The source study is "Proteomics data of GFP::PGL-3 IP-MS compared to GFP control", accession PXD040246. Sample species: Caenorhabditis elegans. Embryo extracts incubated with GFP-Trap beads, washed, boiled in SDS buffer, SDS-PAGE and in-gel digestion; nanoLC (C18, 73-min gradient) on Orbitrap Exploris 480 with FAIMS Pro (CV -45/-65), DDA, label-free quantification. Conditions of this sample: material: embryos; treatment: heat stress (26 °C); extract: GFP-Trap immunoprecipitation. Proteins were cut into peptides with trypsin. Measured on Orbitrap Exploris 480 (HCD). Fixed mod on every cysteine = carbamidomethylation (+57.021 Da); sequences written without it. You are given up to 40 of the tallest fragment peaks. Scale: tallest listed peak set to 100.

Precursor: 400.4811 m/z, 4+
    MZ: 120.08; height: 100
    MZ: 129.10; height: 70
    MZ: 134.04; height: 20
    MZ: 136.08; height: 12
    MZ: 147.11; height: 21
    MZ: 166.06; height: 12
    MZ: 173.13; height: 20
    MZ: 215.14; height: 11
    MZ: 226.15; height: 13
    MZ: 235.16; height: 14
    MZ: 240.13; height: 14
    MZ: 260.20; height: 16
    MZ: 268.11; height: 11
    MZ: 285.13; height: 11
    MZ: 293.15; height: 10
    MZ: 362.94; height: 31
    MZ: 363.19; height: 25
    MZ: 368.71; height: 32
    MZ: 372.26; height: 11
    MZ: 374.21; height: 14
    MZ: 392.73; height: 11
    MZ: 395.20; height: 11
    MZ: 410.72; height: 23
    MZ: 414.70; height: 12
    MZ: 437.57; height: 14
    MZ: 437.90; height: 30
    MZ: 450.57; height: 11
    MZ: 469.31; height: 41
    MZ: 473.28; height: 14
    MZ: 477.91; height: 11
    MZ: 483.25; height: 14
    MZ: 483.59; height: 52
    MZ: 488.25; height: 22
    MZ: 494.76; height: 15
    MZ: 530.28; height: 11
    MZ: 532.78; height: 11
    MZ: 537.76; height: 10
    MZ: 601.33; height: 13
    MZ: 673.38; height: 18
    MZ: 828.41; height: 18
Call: SIHKADAPPAAAPPKK, 0.90
Calculated monoisotopic mass: 1597.8940 Da | Mass error: +0.8 ppm | Species: Caenorhabditis elegans | Precursor neutral mass: 1597.895 Da | Residues whose order the peaks leave open: S1-P8, P9-A10, P14-K15
Fragment ions: 147.11 is y1+; 372.26 is y3+; 469.31 is y4+; 235.16 is y4++; 410.72 is b8++; 494.76 is b10++; 530.28 is b11++; 129.10 is y1-H2O+; 173.13 is a2+